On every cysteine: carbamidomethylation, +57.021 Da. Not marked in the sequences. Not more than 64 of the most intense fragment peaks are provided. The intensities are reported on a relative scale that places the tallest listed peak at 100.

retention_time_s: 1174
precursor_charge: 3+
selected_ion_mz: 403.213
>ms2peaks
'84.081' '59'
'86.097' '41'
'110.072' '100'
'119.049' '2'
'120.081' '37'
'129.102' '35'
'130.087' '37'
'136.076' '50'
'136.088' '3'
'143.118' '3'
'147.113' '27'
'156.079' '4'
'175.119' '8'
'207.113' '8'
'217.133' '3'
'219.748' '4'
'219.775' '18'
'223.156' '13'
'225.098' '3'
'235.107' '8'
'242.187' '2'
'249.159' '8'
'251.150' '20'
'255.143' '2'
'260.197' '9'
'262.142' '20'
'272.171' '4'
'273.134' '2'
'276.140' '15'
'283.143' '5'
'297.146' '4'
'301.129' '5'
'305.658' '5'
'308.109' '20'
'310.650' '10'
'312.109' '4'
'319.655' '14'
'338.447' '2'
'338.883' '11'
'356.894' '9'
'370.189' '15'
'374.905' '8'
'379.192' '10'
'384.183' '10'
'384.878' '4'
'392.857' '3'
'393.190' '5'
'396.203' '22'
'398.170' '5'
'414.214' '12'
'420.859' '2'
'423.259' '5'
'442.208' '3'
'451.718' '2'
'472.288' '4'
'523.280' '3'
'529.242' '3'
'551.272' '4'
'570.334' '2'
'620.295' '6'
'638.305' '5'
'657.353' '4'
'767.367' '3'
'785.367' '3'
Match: HLYHSFYLK
Probability: 99%
Formula: C60H82N14O13
Explained intensity: 74%
Cleavages seen: 7 of 8
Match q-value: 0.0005
Protein: 60S ribosomal protein L19 (PF3D7_0614500, C6KSY6)
Taxon: Plasmodium falciparum
Measured neutral mass: 1206.617 Da
Residues whose order the peaks leave open: H1-L2
Annotation: 84.081: Imm-K-NH3, 86.097: Imm-L/I, 110.072: Imm-H, 120.081: Imm-F, 129.102: y1-H2O, 130.087: y1-NH3, 136.076: Imm-Y, 147.113: y1, 207.113: int SF-CO, 223.156: a2, 225.098: int HS, 235.107: int SF, 242.187: y2-H2O, 251.150: b2, 260.197: y2, 273.134: int YH-CO, 276.140: b4^2, 301.129: int YH, 310.650: b5-H2O^2, 319.655: b5^2, 384.183: b6-H2O^2, 393.190: b6^2, 396.203: b3-H2O, 398.170: int SFY, 414.214: b3, 423.259: y3, 523.280: a4, 551.272: b4, 570.334: y4, 620.295: b5-H2O, 638.305: b5, 767.367: b6-H2O, 785.367: b6

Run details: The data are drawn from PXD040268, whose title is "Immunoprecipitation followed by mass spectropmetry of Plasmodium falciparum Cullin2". This sample is of Plasmodium falciparum 3D7 origin. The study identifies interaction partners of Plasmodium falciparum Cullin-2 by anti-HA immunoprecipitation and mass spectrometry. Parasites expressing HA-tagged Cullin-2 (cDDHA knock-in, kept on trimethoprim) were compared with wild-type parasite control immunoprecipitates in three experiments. Experimental condition: material: asexual blood-stage parasites (saponin-isolated); extract: anti-HA immunoprecipitate. Proteins were digested with trypsin. Mass spectrometer: Q Exactive HF. Fragmentation method: HCD.